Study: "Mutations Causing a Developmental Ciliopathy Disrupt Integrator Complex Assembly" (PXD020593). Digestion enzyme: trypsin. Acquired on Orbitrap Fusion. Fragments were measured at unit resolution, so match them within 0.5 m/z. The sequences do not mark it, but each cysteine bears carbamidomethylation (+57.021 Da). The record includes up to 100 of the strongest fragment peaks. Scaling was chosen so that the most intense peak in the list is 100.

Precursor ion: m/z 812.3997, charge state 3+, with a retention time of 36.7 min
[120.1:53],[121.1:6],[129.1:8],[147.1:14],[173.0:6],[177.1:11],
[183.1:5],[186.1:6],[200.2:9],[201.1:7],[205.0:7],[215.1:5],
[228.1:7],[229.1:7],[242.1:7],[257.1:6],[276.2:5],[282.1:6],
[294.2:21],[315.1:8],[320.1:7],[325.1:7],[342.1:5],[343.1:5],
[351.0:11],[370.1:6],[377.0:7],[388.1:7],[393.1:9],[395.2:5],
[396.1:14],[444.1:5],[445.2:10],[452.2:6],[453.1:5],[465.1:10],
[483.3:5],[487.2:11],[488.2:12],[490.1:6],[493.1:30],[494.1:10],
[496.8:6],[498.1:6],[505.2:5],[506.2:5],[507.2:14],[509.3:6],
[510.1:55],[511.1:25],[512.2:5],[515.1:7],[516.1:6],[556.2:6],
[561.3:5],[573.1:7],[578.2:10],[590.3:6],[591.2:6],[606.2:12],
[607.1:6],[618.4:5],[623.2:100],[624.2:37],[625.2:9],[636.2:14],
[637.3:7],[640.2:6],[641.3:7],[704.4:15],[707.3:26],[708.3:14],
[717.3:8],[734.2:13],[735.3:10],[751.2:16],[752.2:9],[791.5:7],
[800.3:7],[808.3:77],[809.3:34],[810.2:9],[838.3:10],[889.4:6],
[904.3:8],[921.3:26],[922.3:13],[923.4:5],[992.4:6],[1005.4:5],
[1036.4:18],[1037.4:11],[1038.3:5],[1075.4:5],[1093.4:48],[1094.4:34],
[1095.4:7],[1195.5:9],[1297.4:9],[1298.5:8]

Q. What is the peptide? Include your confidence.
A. {"[Gln->pyro-Glu]-QGLNNLQSTAQGFGDITAENVFK": "confident"}

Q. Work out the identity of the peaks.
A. imm F 120.1 | y1 147.1 | b3 282.1 | y2 294.2 | y3 393.1 | b4 396.1 | y4-NH3 490.1 | b5-NH3 493.1 | b5-NH3+i 494.1 | y4 507.2 | b5 510.1 | b5+i 511.1 | b6-NH3 606.2 | b6-NH3+i 607.1 | b6 623.2 | b6+i 624.2 | y5 636.2 | y5+i 637.3 | y13-H2O(2+) 704.4 | y6 707.3 | y6+i 708.3 | b7-NH3 734.2 | b7 751.2 | b7+i 752.2 | y7 808.3 | y7+i 809.3 | b8 838.3 | y8 or b9-H2O 921.3 | b10-H2O 992.4 | y9 1036.4 | y9+i 1037.4 | y10-H2O 1075.4 | y10 1093.4 | y10+i 1094.4 | b12 1195.5 | y12 1297.4 | y12+i 1298.5

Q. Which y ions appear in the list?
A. y1, y2, y3, y4, y5, y6, y7, y9, y10 and y12.

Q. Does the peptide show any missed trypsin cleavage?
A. The peptide contains none.

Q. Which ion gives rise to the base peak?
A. For m/z 623.2, the assignment is b6: the first 6 residues (QGLNNL), charge 1+.